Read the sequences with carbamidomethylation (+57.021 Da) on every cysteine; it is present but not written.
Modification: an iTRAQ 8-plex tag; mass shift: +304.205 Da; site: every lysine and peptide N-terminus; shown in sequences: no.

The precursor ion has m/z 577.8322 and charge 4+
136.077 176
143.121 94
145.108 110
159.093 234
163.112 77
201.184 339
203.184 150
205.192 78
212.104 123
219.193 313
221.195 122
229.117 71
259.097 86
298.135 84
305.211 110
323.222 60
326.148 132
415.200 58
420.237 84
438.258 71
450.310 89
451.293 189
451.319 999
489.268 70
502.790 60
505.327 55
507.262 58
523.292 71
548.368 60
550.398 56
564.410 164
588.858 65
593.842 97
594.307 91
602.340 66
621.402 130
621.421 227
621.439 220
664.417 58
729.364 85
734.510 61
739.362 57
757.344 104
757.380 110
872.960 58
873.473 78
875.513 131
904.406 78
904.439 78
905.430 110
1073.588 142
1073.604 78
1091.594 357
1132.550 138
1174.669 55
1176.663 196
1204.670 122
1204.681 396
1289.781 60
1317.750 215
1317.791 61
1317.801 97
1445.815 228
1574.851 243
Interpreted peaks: 451.319 y(1) +K, 564.410 y(2) +L, 621.421 y(3) +G, 734.510 y(4) +L, 505.327 b(2) +TV, 502.790 b(6)(2+), 1091.594 b(7) +S, 1204.681 b(8) +L, 1317.750 b(9) +I, 1445.815 b(10) +Q, 1574.851 b(11) +E, 602.340 b(3)-18, 873.473 b(5)-18, 1073.588 b(7)-18, 593.842 b(8)-18(2+), 305.211 intact tag
Plausible peptides:
1. TVDRDLSLIQELGLK: secure, 99%
Formula: C88[13C]14H178N26[15N]2O31
Monoisotopic mass: 2307.3623 Da
Matched intensity: 40%
Neutral mass: 2307.300 Da

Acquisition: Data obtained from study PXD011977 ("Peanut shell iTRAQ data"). The sample comes from Arachis hypogaea. Experimental condition: run type: fraction series; material: shell; extract: high-pH reversed-phase peptide fraction; itraq channels: mixed treatment conditions. The protease here was trypsin. Instrument = TripleTOF 5600.